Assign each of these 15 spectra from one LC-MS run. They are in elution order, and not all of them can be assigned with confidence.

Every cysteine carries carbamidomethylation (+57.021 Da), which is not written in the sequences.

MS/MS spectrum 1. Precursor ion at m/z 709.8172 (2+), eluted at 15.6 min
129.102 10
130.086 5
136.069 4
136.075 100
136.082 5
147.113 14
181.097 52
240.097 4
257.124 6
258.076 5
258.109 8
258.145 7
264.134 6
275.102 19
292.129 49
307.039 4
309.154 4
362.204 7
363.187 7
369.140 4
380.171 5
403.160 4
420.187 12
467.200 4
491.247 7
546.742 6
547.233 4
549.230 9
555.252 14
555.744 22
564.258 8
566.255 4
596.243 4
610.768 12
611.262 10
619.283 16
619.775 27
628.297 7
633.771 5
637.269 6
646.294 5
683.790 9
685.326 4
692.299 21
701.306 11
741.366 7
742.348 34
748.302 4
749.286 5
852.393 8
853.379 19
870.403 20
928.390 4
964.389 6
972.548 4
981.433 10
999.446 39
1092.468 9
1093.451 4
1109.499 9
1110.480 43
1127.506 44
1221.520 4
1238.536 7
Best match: YQQEQGGHQSQ[Deamidated]K
Certainty: likely, 70%
Other possibilities: YQQEQGGHQ[Deamidated]SQK - unlikely, 25%
These differ only in where the modification sits.
Protein's organism: Glycine max
Marked peaks for the leading candidate: 147.113: y1, 363.187: y3, 491.247: y4, 685.326: y6, 742.348: y7, 870.403: y8, 999.446: y9, 1127.506: y10, 564.258: y10++, 292.129: b2, 420.187: b3, 549.230: b4, 928.390: b8, 129.102: y1-H2O, 130.086: y1-NH3, 258.145: y2-H2O, 852.393: y8-H2O, 853.379: y8-NH3, 981.433: y9-H2O, 1109.499: y10-H2O, 1110.480: y10-NH3, 555.252: y10-H2O++, 555.744: y10-NH3++, 1238.536: y11-NH3, 619.283: y11-H2O++, 619.775: y11-NH3++, 275.102: b2-NH3, 403.160: b3-NH3, 264.134: a2, 701.306: p-NH3++, 240.097: int QE-H2O, 257.124: int QQ, 258.109: int QE, 380.171: int QGGH, 136.075: immonium Y

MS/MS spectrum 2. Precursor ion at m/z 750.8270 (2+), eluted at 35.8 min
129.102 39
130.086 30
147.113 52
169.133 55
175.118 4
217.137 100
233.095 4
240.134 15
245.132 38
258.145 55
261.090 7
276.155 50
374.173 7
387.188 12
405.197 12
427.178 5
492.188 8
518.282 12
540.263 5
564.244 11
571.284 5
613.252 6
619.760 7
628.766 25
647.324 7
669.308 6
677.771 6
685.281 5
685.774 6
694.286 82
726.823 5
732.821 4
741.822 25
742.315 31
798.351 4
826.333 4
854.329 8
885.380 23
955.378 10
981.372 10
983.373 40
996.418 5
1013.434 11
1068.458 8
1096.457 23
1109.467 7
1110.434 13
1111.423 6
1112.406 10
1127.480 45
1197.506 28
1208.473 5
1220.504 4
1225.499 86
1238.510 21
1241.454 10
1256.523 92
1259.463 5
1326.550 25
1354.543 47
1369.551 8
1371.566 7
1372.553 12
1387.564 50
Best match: IMENQSEELEEK with a sodium ion in place of a proton (+21.982 Da); the site is not settled
Certainty: probable, 90%
Marked peaks: 147.113: y1, 276.155: y2, 405.197: y3, 518.282: y4, 647.324: y5, 798.351: y6, 885.380: y7, 1013.434: y8, 1127.480: y9, 564.244: y9++, 1256.523: y10, 628.766: y10++, 1387.564: y11, 694.286: y11++, 245.132: b2, 374.173: b3, 854.329: b7, 983.373: b8, 1096.457: b9, 1225.499: b10, 1354.543: b11, 129.102: y1-H2O, 130.086: y1-NH3, 258.145: y2-H2O, 387.188: y3-H2O, 996.418: y8-NH3, 1109.467: y9-H2O, 1238.510: y10-H2O, 619.760: y10-H2O++, 1369.551: y11-H2O, 685.281: y11-H2O++, 685.774: y11-NH3++, 1208.473: b10-NH3, 217.137: a2, 826.333: a7, 955.378: a8, 1068.458: a9, 1197.506: a10, 1326.550: a11, 741.822: p-H2O++, 742.315: p-NH3++, 233.095: int ME-CO, 261.090: int ME

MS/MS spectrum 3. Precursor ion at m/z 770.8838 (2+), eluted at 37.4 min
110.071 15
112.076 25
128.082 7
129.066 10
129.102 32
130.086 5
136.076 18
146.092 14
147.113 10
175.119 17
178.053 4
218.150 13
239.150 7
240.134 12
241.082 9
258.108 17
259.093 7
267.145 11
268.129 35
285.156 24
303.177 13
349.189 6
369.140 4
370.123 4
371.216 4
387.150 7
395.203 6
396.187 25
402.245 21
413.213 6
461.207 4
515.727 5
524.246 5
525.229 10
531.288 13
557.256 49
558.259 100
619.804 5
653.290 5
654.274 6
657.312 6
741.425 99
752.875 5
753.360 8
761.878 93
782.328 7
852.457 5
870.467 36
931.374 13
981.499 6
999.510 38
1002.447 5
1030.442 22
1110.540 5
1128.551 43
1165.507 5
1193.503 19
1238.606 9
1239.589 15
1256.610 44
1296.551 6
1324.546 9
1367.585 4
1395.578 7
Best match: QK[Formyl]QEEEPLEVQR
Certainty: probable, 90%
Marked peaks: 175.119: y1, 303.177: y2, 402.245: y3, 531.288: y4, 741.425: y6, 371.216: y6++, 870.467: y7, 999.510: y8, 1128.551: y9, 1256.610: y10, 285.156: b2, 413.213: b3, 619.804: b10++, 852.457: y7-H2O, 981.499: y8-H2O, 1110.540: y9-H2O, 1239.589: y10-NH3, 267.145: b2-H2O, 268.129: b2-NH3, 395.203: b3-H2O, 396.187: b3-NH3, 524.246: b4-H2O, 525.229: b4-NH3, 653.290: b5-H2O, 654.274: b5-NH3, 782.328: b6-H2O, 761.878: p-H2O++, 241.082: int EE-H2O, 258.108: int QE, 259.093: int EE, 369.140: int QEE-H2O, 387.150: int QEE

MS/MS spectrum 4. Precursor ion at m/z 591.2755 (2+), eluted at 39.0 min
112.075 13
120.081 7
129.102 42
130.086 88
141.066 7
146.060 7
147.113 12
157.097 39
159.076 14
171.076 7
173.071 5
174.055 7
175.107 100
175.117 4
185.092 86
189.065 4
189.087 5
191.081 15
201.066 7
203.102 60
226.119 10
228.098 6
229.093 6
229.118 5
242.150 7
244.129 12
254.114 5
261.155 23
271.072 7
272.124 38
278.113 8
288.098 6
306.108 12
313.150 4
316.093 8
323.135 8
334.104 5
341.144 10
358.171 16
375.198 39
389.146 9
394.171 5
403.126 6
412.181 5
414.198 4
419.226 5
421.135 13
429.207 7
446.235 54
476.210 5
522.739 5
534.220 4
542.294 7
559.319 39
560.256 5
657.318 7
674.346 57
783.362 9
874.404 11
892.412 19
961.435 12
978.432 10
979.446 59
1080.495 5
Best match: TTSW[Dioxidation]DLANNK
Certainty: probable, 90%
Protein's organism: Glycine max
Marked peaks: 147.113: y1, 261.155: y2, 375.198: y3, 446.235: y4, 559.319: y5, 674.346: y6, 892.412: y7, 979.446: y8, 1080.495: y9, 203.102: b2, 129.102: y1-H2O, 130.086: y1-NH3, 244.129: y2-NH3, 358.171: y3-NH3, 429.207: y4-NH3, 542.294: y5-NH3, 657.318: y6-NH3, 874.404: y7-H2O, 961.435: y8-H2O, 185.092: b2-H2O, 272.124: b3-H2O, 175.107: a2, 171.076: int TS-H2O, 189.087: int TS, 229.093: int NN, 229.118: int DL, 278.113: int SW[Dioxidation]-CO, 288.098: int SW[Dioxidation]-H2O, 306.108: int SW[Dioxidation], 334.104: int W[Dioxidation]D, 403.126: int SW[Dioxidation]D-H2O, 414.198: int DLAN, 421.135: int SW[Dioxidation]D, 534.220: int SW[Dioxidation]DL

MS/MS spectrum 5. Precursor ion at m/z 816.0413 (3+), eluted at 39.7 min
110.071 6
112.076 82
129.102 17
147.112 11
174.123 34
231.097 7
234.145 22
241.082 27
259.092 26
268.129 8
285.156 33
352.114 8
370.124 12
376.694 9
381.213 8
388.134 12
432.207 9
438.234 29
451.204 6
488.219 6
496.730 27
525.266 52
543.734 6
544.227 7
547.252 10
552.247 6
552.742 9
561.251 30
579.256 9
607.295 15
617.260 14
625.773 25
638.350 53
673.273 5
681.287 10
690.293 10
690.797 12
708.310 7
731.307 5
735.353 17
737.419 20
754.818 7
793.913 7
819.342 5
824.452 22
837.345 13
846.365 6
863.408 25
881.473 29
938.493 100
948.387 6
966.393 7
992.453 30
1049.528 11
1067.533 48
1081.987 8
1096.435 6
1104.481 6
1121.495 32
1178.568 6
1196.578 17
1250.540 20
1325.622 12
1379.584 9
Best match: K[Formyl]QGQHQQEEEEEGGSVLSGFSK
Certainty: likely, 75%
Other possibilities: [Formyl]-KQGQHQQEEEEEGGSVLSGFSK - unlikely, 15%
These differ only in where the modification sits.
Protein's organism: Glycine max
Marked peaks for the leading candidate: 147.112: y1, 234.145: y2, 381.213: y3, 438.234: y4, 525.266: y5, 638.350: y6, 737.419: y7, 824.452: y8, 881.473: y9, 938.493: y10, 1067.533: y11, 1196.578: y12, 1325.622: y13, 285.156: b2, 607.295: b5, 735.353: b6, 863.408: b7, 432.207: b7++, 992.453: b8, 496.730: b8++, 1121.495: b9, 561.251: b9++, 1250.540: b10, 625.773: b10++, 1379.584: b11, 690.293: b11++, 754.818: b12++, 1049.528: y11-H2O, 1178.568: y12-H2O, 268.129: b2-NH3, 488.219: b8-NH3++, 552.247: b9-H2O++, 552.742: b9-NH3++, 617.260: b10-NH3++, 681.287: b11-H2O++, 129.102: a1, 231.097: int EE-CO, 241.082: int EE-H2O, 259.092: int EE, 370.124: int EEE-H2O, 388.134: int EEE, 451.204: int QGQH, 110.071: immonium H, 690.797: b11++ 13C

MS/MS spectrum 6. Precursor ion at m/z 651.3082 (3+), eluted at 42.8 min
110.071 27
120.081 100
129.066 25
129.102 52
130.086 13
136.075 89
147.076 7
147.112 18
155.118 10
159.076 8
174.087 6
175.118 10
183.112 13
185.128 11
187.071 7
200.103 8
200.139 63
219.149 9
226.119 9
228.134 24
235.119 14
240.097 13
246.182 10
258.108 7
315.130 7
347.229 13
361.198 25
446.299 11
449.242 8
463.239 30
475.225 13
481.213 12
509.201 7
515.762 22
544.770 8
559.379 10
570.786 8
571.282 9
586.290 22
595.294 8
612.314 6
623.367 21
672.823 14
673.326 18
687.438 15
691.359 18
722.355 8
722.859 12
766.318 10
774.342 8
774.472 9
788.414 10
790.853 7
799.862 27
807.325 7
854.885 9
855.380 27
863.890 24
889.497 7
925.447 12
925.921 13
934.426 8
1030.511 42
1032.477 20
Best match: ES[Dehydrated]YFVDAQPQQKEEGSK
Certainty: unlikely, 25%
Other possibilities: E[Dehydrated]SYFVDAQPQQKEEGSK - unlikely, 15%
These differ only in where the modification sits.
Marked peaks for the leading candidate: 147.112: y1, 1030.511: y9, 515.762: y9++, 672.823: y12++, 722.355: y13++, 509.201: b4, 129.102: y1-H2O, 130.086: y1-NH3, 570.786: y10-H2O++, 571.282: y10-NH3++, 315.130: int DAQ, 120.081: immonium F, 136.075: immonium Y, 673.326: y12++ 13C, 722.859: y13++ 13C

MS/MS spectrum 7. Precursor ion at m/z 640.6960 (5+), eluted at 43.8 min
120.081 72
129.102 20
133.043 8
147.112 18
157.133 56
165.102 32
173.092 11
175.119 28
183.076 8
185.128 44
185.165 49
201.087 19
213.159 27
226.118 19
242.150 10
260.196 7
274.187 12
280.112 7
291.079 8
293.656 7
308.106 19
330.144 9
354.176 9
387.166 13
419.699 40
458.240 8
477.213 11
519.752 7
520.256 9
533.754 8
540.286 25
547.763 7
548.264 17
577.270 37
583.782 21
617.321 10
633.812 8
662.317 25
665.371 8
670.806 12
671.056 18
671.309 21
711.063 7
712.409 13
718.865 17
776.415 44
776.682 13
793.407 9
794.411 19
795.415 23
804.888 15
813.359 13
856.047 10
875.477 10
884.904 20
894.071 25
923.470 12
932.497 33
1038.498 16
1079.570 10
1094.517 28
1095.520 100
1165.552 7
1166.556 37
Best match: LVFCPQQAEDDKCGDIGISIDHDDGT[Dehydrated]RR
Certainty: possible, 50%
Other possibilities: LVFCPQQAEDDKCGDIGISIDHDD[Dehydrated]GTRR - unlikely, 30%; LVFCPQQAEDDKCGDIGISIDHD[Dehydrated]DGTRR - unlikely, 10%
These differ only in where the modification sits.
Marked peaks for the leading candidate: 175.119: y1, 293.656: y5++, 419.699: y7++, 477.213: y8++, 533.754: y9++, 577.270: y10++, 633.812: y11++, 662.317: y12++, 718.865: y13++, 804.888: y15++, 884.904: y16++, 671.309: y18+++, 894.071: y24+++, 213.159: b2, 520.256: b4, 185.165: a2, 354.176: int PQQ, 120.081: immonium F, 133.043: immonium C(cam)

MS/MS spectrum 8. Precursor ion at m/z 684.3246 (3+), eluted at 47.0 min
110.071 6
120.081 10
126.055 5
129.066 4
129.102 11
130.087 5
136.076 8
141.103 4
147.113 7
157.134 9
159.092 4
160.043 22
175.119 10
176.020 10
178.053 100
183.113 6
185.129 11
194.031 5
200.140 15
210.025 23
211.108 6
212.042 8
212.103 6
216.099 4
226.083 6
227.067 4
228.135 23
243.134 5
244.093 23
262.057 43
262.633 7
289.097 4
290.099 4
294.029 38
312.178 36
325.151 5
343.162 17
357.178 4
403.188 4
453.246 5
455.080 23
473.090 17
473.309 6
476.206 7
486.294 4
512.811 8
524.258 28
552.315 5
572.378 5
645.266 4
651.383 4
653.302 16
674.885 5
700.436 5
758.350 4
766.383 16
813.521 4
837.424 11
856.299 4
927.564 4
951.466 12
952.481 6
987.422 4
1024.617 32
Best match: LNECQLN[Deamidated]NLNALEPDHR
Certainty: possible, 50%
Other possibilities: LNECQLNN[Deamidated]LNALEPDHR - possible, 45%
These differ only in where the modification sits.
Protein's organism: Glycine max
Marked peaks for the leading candidate: 175.119: y1, 312.178: y2, 524.258: y4, 262.633: y4++, 653.302: y5, 766.383: y6, 837.424: y7, 951.466: y8, 228.135: b2, 357.178: b3, 645.266: b5, 758.350: b6, 987.422: b8, 211.108: b2-NH3, 200.140: a2, 343.162: int LN[Deamidated]N, 110.071: immonium H

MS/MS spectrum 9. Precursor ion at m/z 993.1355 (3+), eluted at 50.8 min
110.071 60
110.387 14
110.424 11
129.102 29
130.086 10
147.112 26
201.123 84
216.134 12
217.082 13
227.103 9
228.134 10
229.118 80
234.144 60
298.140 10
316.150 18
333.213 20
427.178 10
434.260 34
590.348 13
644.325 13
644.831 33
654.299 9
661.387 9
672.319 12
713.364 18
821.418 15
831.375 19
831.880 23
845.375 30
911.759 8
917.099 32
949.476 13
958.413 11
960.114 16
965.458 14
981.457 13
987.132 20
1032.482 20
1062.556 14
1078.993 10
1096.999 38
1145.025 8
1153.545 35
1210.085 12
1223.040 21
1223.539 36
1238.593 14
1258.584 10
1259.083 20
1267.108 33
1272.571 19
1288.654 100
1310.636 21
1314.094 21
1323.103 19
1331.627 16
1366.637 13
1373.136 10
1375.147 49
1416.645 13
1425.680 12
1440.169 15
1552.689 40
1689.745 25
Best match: VESEGGLIETWNSQHPELQCAGVTVSK + a sodium ion in place of a proton (+21.982 Da) (site open)
Certainty: probable, 90%
Marked peaks: 147.112: y1, 234.144: y2, 333.213: y3, 434.260: y4, 590.348: y6, 661.387: y7, 821.418: y8, 949.476: y9, 1062.556: y10, 1288.654: y12, 644.831: y12++, 713.364: y13++, 1096.999: y19++, 1153.545: y20++, 1210.085: y21++, 1238.593: y22++, 1267.108: y23++, 1331.627: y24++, 1375.147: y25++, 917.099: y25+++, 960.114: y26+++, 229.118: b2, 316.150: b3, 672.319: b7, 1552.689: b14, 1689.745: b15, 845.375: b15++, 1078.993: b19++, 1223.040: b22++, 1272.571: b23++, 1323.103: b24++, 129.102: y1-H2O, 130.086: y1-NH3, 216.134: y2-H2O, 1145.025: y20-NH3++, 1258.584: y23-NH3++, 1366.637: y25-NH3++, 298.140: b3-H2O, 427.178: b4-H2O, 1314.094: b24-H2O++, 201.123: a2, 644.325: a7, 987.132: p-H2O+++, 217.082: int ES, 227.103: int PE, 228.134: int GGL, 110.071: immonium H, 1223.539: b22++ 13C, 1259.083: y23-NH3++ 13C

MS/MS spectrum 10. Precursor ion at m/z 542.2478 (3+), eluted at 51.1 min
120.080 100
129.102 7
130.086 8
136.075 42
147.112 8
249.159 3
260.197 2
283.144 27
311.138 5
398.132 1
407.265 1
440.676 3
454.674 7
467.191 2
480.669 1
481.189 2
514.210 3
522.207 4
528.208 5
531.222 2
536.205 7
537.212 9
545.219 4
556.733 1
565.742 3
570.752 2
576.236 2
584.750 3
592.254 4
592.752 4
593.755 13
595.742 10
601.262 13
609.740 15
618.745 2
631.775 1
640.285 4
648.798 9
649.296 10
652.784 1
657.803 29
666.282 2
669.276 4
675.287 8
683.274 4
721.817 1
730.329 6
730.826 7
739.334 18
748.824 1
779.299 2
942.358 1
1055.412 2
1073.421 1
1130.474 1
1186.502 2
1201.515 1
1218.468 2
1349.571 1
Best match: FYLAGNQEQEFLK with a calcium ion in place of two protons (+37.947 Da); the site is not settled
Certainty: probable, 90%
Marked peaks: 147.112: y1, 260.197: y2, 407.265: y3, 1130.474: y9, 565.742: y9++, 1201.515: y10, 601.262: y10++, 657.803: y11++, 739.334: y12++, 311.138: b2, 1218.468: b10, 129.102: y1-H2O, 130.086: y1-NH3, 556.733: y9-H2O++, 592.254: y10-H2O++, 592.752: y10-NH3++, 648.798: y11-H2O++, 730.329: y12-H2O++, 730.826: y12-NH3++, 649.296: b6-NH3, 283.144: a2, 120.080: immonium F, 136.075: immonium Y

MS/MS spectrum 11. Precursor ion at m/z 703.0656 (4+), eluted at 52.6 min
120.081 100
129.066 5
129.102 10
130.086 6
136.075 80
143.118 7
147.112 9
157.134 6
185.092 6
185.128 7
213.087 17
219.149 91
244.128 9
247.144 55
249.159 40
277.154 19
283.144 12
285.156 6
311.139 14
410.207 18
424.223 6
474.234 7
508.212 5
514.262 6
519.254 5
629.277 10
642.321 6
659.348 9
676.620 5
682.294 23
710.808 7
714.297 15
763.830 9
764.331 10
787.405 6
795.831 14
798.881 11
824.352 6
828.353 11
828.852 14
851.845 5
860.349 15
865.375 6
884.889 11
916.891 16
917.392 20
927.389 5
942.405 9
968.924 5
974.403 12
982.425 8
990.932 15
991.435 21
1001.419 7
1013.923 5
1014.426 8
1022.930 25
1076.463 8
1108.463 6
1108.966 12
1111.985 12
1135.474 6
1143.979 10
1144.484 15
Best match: VFYLAGNPDIEYPETM[Oxidation]QQQQQQK + a calcium ion in place of two protons (+37.947 Da) (site open)
Certainty: probable, 85%
Protein's organism: Glycine max
Marked peaks: 147.112: y1, 659.348: y5, 787.405: y6, 714.297: y11++, 795.831: y12++, 860.349: y13++, 916.891: y14++, 974.403: y15++, 1022.930: y16++, 1108.463: y18++, 1143.979: y19++, 247.144: b2, 410.207: b3, 129.102: y1-H2O, 130.086: y1-NH3, 514.262: y4-NH3, 642.321: y5-NH3, 682.294: y11-CH4SO++, 763.830: y12-CH4SO++, 828.353: y13-CH4SO++, 884.889: y14-CH4SO++, 942.405: y15-CH4SO++, 990.932: y16-CH4SO++, 1013.923: y16-H2O++, 1014.426: y16-NH3++, 1076.463: y18-CH4SO++, 1111.985: y19-CH4SO++, 1135.474: y19-NH3++, 219.149: a2, 129.066: int AG, 157.134: int LA-CO, 185.092: int PD-CO, 185.128: int LA, 213.087: int PD, 249.159: int YL-CO, 277.154: int YL, 283.144: int FY-CO, 311.139: int FY, 424.223: int FYL, 120.081: immonium F, 136.075: immonium Y, 764.331: y12-CH4SO++ 13C, 828.852: y13-CH4SO++ 13C, 917.392: y14++ 13C, 991.435: y16-CH4SO++ 13C, 1108.966: y18++ 13C, 1144.484: y19++ 13C

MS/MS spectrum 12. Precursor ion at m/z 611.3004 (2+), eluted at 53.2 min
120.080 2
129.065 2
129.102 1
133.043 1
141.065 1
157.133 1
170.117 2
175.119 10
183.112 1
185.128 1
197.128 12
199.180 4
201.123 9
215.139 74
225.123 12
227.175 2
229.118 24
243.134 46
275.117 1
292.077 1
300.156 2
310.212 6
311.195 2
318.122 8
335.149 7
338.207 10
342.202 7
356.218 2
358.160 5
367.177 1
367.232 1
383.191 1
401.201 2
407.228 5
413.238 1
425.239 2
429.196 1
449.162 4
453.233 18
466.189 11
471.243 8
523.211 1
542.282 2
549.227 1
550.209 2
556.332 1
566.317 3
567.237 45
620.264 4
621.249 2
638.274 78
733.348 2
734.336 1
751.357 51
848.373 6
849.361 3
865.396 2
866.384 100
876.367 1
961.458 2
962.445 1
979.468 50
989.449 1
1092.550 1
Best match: ELIN[Deamidated]LATMCR
Certainty: confident, 99%
Marked peaks: 175.119: y1, 335.149: y2, 466.189: y3, 567.237: y4, 638.274: y5, 751.357: y6, 866.384: y7, 979.468: y8, 1092.550: y9, 243.134: b2, 356.218: b3, 471.243: b4, 318.122: y2-NH3, 449.162: y3-NH3, 549.227: y4-H2O, 550.209: y4-NH3, 620.264: y5-H2O, 621.249: y5-NH3, 733.348: y6-H2O, 734.336: y6-NH3, 367.177: y6-H2O++, 848.373: y7-H2O, 849.361: y7-NH3, 961.458: y8-H2O, 962.445: y8-NH3, 225.123: b2-H2O, 338.207: b3-H2O, 453.233: b4-H2O, 566.317: b5-H2O, 215.139: a2, 157.133: int LA-CO, 185.128: int LA, 199.180: int LI-CO, 201.123: int IN[Deamidated]-CO, 227.175: int LI, 229.118: int IN[Deamidated], 292.077: int MC, 300.156: int N[Deamidated]LA, 342.202: int LIN[Deamidated], 401.201: int N[Deamidated]LAT, 413.238: int IN[Deamidated]LA, 133.043: immonium C(cam)

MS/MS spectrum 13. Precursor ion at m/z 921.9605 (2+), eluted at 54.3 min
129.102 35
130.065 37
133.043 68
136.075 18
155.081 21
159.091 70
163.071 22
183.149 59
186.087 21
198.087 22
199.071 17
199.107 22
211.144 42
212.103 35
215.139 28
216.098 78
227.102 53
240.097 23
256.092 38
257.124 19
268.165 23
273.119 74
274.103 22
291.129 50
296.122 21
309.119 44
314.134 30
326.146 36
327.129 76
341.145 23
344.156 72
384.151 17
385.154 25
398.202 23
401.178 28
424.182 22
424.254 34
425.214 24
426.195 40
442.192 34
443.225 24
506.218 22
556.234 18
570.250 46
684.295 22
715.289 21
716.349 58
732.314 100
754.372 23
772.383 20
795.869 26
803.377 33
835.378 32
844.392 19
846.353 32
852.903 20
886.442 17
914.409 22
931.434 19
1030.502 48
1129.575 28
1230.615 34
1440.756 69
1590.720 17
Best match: EICPLTVVQSPN[Deamidated]ELDK
Certainty: likely, 80%
Marked peaks: 716.349: y6, 803.377: y7, 931.434: y8, 1030.502: y9, 1129.575: y10, 1230.615: y11, 1440.756: y13, 129.102: y1-H2O, 914.409: y8-NH3, 385.154: b3-H2O, 215.139: a2, 133.043: immonium C(cam)

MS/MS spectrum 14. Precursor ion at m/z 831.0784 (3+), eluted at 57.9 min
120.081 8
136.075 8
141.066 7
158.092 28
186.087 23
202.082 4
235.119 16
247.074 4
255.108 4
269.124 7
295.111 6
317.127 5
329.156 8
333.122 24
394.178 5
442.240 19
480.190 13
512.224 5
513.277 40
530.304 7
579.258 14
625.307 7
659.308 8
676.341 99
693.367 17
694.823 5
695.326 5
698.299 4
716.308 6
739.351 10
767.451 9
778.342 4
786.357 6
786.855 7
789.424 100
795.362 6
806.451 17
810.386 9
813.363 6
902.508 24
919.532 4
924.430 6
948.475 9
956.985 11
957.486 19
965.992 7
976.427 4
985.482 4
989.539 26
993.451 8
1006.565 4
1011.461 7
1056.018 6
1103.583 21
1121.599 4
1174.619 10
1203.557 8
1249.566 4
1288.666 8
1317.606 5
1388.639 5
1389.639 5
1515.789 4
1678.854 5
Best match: NAM[Oxidation]FVPHYNLNANSIIYALN[Ammonia-loss]GR
Certainty: possible, 55%
Marked peaks: 329.156: y3, 442.240: y4, 513.277: y5, 676.341: y6, 789.424: y7, 902.508: y8, 989.539: y9, 1103.583: y10, 1174.619: y11, 1288.666: y12, 1515.789: y14, 1678.854: y15, 956.985: y17++, 186.087: b2, 333.122: b3, 480.190: b4, 579.258: b5, 813.363: b7, 976.427: b8, 1203.557: b10, 1317.606: b11, 659.308: b11++, 1388.639: b12, 694.823: b12++, 795.362: b14++, 948.475: y17-NH3++, 269.124: b3-CH4SO, 786.357: b14-H2O++, 158.092: a2, 202.082: int NS, 235.119: int PH, 295.111: int M[Oxidation]F, 394.178: int M[Oxidation]FV, 512.224: int PHYN, 625.307: int PHYNL, 739.351: int PHYNLN, 120.081: immonium F, 136.075: immonium Y, 695.326: b12++ 13C, 786.855: b14-H2O++ 13C, 957.486: y17++ 13C, 1389.639: b12 13C

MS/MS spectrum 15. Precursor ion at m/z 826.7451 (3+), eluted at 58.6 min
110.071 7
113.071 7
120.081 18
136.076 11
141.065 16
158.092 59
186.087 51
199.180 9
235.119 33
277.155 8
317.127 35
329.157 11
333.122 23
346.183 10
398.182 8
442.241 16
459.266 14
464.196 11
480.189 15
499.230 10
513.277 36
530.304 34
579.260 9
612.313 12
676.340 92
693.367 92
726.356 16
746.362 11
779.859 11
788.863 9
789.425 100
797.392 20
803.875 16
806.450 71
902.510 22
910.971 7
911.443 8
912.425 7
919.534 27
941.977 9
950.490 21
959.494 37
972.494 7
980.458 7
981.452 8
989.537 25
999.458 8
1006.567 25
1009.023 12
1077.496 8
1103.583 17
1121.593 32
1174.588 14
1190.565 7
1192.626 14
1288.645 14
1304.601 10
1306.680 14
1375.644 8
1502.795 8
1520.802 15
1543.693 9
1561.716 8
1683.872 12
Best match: no peptide assigned

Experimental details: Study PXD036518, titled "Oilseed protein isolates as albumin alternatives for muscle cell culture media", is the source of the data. Alkaline extraction (pH 12.5), acid precipitation (pH 4.5), resolubilization at pH 7.2, 3 kDa ultrafiltration; DTT/IAA, S-trap trypsin digestion; nanoLC C18 100-min gradient, Orbitrap Exploris 480 DDA. Sample conditions: organism: Glycine max; material: soybean protein isolate; extract: alkaline extraction, acid precipitation, soluble at pH 7.2, ultrafiltration 3 kDa. Digestion of the proteins employed trypsin. Spectra were acquired by HCD fragmentation; the instrument was Orbitrap Exploris 480.